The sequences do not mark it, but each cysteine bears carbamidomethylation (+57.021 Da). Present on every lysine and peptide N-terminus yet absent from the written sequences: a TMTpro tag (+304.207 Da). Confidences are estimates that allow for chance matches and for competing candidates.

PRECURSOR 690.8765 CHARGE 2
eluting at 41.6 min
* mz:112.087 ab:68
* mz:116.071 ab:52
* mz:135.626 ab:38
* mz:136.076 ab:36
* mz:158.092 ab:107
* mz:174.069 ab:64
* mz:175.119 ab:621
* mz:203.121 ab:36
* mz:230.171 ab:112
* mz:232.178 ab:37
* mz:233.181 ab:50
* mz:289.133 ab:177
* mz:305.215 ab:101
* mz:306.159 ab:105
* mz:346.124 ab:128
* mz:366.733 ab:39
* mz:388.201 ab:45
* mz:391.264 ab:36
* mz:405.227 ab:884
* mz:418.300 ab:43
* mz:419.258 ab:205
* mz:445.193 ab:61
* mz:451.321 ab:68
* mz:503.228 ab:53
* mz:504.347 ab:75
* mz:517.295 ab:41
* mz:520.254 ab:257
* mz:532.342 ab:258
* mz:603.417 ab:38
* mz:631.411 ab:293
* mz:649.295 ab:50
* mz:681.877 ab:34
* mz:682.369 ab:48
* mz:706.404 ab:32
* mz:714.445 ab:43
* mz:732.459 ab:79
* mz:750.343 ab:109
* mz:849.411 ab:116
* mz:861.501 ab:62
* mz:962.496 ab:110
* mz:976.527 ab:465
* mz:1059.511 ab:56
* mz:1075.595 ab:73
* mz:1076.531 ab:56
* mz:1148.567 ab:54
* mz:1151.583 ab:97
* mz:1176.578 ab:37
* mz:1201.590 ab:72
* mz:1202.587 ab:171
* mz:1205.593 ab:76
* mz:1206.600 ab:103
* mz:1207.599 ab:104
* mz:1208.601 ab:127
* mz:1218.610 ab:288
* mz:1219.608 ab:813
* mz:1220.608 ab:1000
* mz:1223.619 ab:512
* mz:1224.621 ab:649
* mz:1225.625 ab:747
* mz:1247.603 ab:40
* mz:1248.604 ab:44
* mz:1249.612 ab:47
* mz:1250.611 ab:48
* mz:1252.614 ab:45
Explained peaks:
- immonium R-NH3, 112.087
- y1-NH3+, 158.092
- y1+, 175.119
- y2-NH3+, 289.133
- tag ion, 305.215
- y2+, 306.159
- internal TED, 346.124
- y3-NH3+, 388.201
- a1+, 391.264
- y3+, 405.227
- b1+, 419.258
- internal VTED, 445.193
- y4-NH3+, 503.228
- a2+, 504.347
- y4+, 520.254
- b2+, 532.342
- a3+, 603.417
- b3+, 631.411
- y5+, 649.295
- parent-H2O++, 681.877
- parent-NH3++, 682.369
- b4-H2O+, 714.445
- b4+, 732.459
- y6+, 750.343
- y7+, 849.411
- b5+, 861.501
- y8+, 962.496
- b6+, 976.527
- b7+, 1075.595
Proposed sequence: NLVTEDVMR
Chance of being right: 0.99
Competing matches: n/a
Mods: only the fixed ones; Chemical formula: C52[13C]7H102N14[15N]2O19S; Calculated monoisotopic mass: 1379.7403 Da; Precursor mass error: -1.4 ppm; Explained intensity: 45%; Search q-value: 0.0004; Stretches of unproven order: none

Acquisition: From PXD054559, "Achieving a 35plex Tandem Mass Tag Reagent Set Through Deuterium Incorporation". Species of origin: Homo sapiens. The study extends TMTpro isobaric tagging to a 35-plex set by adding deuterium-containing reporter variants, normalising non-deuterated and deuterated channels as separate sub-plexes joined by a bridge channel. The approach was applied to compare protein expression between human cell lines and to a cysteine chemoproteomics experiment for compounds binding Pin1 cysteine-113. Sample details: material: cells. Peptides were generated by digestion with trypsin. The fragmentation method was HCD.